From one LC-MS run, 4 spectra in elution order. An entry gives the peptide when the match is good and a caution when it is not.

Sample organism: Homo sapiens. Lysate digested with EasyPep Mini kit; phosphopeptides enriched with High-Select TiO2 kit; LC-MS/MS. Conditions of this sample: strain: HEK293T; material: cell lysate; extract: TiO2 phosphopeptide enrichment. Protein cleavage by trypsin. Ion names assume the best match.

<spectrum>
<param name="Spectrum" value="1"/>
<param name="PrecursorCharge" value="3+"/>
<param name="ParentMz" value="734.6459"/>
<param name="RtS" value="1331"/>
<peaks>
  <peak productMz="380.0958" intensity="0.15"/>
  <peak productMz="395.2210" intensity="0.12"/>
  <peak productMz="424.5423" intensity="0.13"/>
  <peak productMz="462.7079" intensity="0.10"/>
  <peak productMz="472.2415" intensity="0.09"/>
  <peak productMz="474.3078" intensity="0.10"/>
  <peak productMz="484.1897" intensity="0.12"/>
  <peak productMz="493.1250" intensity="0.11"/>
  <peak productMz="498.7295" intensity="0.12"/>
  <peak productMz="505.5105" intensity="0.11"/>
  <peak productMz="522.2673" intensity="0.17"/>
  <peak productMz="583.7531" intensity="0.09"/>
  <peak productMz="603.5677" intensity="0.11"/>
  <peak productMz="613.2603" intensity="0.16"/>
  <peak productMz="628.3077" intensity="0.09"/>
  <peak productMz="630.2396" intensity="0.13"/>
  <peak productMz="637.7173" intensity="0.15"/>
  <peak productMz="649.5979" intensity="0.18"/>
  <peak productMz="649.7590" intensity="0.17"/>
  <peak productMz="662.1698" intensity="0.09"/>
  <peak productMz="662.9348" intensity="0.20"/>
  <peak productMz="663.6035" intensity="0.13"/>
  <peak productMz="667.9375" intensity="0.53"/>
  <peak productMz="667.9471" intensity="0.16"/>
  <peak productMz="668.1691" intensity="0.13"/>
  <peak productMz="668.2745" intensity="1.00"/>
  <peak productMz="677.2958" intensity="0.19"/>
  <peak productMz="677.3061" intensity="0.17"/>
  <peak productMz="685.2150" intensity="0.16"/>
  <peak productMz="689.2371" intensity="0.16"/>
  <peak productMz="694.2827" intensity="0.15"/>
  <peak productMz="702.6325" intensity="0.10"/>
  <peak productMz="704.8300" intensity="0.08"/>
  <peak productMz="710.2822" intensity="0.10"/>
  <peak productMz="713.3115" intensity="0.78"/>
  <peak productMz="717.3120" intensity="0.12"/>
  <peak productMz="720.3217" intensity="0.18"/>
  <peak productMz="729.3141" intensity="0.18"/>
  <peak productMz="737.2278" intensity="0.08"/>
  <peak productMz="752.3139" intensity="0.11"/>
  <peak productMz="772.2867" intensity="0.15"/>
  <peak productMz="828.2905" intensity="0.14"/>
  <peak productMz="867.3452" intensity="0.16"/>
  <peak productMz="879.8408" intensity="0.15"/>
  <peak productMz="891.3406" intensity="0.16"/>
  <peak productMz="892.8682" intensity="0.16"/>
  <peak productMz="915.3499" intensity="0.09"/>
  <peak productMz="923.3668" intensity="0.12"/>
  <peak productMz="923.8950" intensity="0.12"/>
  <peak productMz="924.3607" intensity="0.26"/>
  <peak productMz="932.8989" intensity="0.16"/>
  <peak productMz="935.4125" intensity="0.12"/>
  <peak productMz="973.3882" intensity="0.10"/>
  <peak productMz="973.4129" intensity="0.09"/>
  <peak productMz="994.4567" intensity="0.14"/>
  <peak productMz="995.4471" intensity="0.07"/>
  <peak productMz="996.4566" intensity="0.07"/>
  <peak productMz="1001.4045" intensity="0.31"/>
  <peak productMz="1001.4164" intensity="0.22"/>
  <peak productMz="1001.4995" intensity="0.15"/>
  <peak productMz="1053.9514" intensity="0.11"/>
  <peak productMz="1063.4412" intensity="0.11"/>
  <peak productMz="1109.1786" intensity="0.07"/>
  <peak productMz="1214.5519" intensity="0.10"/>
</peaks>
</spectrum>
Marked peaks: 462.7079 is y7++ | 995.4471 is y8+ +A | 613.2603 is y10++ +DD | 677.3061 is y11++ +K | 923.3668 is y15++ | 1001.4045 is y17++ +GV | 667.9375 is y17+++ | 472.2415 is b5+ | 713.3115 is prec-CH4SO+++ | 668.2745 is y17+++ isotope | 996.4566 is y8+ isotope
Rank 1: SLGVDM[Oxidation]DDKDDAHY[Phospho]AVQAR - good
Error: +2.8 ppm
Protein match: GTP-binding protein 4 (GTPBP4, Q9BZE4)
Residues the ladder does not order: S1-L2, G3-V4, M6-D8, H13-R19

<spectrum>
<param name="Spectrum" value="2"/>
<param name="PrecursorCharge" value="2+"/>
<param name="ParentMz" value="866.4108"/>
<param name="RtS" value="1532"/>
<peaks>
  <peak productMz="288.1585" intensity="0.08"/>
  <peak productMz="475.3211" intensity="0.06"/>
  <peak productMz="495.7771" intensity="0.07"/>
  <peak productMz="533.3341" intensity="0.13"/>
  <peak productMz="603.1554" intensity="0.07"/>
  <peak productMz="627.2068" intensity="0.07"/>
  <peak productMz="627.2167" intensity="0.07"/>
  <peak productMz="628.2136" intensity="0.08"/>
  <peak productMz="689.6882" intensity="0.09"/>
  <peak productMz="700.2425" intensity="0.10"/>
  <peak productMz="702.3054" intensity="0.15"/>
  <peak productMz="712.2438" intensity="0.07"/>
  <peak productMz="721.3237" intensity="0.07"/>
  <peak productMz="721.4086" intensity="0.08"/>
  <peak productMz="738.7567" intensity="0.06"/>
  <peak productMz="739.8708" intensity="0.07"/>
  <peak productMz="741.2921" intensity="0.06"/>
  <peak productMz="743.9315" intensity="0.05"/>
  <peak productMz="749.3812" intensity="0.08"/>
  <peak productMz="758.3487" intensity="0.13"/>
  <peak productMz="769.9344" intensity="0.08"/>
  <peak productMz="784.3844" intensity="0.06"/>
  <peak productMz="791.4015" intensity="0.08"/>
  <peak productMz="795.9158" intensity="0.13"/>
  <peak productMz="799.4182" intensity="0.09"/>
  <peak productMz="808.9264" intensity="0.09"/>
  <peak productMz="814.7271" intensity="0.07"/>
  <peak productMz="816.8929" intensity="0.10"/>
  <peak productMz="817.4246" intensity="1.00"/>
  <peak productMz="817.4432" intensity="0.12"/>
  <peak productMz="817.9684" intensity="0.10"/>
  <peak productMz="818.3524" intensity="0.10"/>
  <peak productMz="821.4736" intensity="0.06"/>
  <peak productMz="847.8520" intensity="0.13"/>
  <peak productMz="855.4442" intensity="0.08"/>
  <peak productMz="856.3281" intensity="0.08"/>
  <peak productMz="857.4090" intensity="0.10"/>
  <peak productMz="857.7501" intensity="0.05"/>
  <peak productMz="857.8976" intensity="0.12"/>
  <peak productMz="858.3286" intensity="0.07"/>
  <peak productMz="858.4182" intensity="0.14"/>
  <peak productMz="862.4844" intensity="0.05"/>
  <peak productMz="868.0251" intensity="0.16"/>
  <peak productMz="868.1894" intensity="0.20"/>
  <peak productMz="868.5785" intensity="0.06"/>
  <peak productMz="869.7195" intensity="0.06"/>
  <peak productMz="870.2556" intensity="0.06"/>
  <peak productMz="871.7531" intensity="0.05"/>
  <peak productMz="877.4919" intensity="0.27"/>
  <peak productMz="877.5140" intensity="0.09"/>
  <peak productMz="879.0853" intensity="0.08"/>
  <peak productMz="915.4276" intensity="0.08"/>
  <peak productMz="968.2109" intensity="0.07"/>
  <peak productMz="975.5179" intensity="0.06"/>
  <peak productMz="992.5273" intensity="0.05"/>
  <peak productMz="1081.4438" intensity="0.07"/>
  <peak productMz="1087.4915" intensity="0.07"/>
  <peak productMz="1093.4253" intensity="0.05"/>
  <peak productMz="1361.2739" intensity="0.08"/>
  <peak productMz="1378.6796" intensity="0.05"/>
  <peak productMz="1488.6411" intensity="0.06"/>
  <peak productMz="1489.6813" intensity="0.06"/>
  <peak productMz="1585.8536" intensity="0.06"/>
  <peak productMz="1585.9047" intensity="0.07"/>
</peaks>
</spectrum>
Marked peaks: 877.4919 is y8+ | 992.5273 is y9+ +D | 627.2167 is b5+ | 817.4246 is prec-H3PO4++ | 857.4090 is prec-H2O++ | 857.8976 is prec-NH3++
Rank 1: T[Phospho]PHNPLDSSAPLM[Oxidation]KK - speculative

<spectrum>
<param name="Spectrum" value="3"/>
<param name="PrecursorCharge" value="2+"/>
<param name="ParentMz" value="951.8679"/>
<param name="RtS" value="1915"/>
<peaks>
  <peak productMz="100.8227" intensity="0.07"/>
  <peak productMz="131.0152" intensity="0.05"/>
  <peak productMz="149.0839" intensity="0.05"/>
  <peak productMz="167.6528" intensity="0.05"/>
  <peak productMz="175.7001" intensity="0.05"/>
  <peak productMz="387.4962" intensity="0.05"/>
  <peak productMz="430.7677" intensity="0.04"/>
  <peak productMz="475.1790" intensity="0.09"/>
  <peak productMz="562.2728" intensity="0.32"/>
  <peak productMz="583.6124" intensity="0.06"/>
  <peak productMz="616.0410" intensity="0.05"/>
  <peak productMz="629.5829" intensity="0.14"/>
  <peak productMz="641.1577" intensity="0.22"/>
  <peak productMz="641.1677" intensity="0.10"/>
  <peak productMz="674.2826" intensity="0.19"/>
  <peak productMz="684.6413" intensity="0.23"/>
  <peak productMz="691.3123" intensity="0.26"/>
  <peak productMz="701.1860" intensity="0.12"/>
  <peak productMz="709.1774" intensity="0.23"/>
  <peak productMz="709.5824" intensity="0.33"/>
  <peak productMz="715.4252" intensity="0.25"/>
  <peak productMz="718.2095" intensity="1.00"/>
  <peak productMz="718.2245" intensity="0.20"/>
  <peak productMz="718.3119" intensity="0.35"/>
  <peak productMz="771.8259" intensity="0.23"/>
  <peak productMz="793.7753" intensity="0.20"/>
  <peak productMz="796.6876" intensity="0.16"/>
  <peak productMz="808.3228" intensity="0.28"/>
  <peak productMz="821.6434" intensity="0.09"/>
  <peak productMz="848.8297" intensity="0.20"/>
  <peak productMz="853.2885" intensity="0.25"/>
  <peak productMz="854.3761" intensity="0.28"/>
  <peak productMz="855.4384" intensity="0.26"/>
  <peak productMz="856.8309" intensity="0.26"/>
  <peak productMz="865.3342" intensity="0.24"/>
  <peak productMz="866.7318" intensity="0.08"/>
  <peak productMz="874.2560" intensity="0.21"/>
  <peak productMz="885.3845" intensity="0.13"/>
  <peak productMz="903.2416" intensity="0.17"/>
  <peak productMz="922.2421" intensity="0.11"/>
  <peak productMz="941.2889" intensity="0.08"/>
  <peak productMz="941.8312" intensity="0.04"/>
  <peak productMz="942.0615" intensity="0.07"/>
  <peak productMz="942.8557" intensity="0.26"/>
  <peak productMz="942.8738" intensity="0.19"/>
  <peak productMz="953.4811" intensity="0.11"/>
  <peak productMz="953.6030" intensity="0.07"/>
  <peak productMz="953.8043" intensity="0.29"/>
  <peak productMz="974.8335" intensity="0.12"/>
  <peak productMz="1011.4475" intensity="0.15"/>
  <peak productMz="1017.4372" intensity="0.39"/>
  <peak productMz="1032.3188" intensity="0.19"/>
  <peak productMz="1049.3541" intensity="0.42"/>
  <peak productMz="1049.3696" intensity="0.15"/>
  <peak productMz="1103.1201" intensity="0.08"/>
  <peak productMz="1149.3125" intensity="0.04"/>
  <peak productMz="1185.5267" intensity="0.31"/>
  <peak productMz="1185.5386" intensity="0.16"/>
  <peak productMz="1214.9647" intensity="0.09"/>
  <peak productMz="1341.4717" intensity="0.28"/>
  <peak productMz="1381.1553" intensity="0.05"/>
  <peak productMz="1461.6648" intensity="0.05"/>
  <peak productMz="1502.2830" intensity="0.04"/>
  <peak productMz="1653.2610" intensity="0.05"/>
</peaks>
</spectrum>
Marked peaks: 562.2728 is y4+ | 691.3123 is y5+ +E | 854.3761 is y6+ +Y | 1017.4372 is y7+ +Y | 1185.5267 is y9+ +PA | 475.1790 is b5+ | 718.2095 is b6+ +Y[Phospho] | 1049.3541 is b9+ +PAY | 1341.4717 is b11+ +YE | 674.2826 is y5-NH3+ | 701.1860 is b6-NH3+ | 1032.3188 is b9-NH3+ | 942.8738 is prec-H2O++
Rank 1: SSDANY[Phospho]PAYYESWNR - good
Error: -2.4 ppm
Protein match: Histone-lysine N-methyltransferase SETD1A (SETD1A, O15047)
Residues the ladder does not order: S1-N5, P7-A8, S12-R15

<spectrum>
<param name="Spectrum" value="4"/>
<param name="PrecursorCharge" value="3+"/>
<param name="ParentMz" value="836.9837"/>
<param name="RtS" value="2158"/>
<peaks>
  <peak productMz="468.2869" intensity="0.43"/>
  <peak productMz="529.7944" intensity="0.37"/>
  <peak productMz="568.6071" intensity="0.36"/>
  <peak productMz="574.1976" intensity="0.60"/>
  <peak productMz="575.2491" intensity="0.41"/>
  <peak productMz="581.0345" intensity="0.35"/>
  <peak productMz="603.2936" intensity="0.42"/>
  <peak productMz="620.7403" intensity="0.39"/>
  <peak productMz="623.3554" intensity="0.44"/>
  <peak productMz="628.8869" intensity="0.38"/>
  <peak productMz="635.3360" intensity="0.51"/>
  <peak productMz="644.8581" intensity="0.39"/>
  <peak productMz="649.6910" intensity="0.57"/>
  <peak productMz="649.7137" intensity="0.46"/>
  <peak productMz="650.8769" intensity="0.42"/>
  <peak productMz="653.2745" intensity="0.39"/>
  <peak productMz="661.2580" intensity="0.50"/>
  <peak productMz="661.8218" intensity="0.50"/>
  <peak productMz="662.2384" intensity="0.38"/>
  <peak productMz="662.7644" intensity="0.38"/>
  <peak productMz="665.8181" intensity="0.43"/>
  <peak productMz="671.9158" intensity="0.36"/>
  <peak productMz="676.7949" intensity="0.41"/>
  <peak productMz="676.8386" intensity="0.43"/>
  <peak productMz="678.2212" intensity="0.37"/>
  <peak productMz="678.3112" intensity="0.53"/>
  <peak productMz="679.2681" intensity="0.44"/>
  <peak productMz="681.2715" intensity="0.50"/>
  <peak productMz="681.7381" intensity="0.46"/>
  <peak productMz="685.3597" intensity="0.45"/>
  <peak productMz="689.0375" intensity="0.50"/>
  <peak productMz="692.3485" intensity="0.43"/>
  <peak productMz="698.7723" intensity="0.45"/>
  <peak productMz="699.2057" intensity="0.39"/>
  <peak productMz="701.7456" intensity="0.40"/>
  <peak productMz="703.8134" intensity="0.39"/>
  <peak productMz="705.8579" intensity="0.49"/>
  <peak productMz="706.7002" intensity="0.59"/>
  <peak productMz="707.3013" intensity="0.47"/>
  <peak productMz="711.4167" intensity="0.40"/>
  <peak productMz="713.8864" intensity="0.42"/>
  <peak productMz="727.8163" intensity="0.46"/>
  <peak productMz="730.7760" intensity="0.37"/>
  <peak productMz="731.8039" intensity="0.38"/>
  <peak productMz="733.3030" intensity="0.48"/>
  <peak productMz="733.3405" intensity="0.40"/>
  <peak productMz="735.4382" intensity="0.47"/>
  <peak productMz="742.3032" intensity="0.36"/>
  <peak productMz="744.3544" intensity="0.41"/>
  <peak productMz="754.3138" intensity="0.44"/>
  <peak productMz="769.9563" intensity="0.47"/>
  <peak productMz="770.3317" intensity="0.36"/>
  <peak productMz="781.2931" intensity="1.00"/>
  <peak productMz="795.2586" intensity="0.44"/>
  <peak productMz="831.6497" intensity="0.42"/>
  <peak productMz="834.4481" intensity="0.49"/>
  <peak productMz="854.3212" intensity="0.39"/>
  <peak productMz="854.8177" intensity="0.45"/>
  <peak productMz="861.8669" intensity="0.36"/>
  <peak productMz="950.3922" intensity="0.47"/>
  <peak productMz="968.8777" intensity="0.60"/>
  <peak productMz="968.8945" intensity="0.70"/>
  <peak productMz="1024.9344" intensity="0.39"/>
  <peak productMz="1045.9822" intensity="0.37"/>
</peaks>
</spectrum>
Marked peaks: 854.3212 is y14++ | 1024.9344 is y17++ +IDL | 574.1976 is b5+ | 731.8039 is y13-H3PO4++ | 861.8669 is y15-H3PO4++ | 854.8177 is y14++ isotope
Rank 1: DDDDIDLFGSDDEEES[Phospho]EEAKR - fair; DDDDIDLFGS[Phospho]DDEEESEEAKR - speculative
These differ only in where the modification sits.
Protein match: Elongation factor 1-beta (EEF1B2, P24534)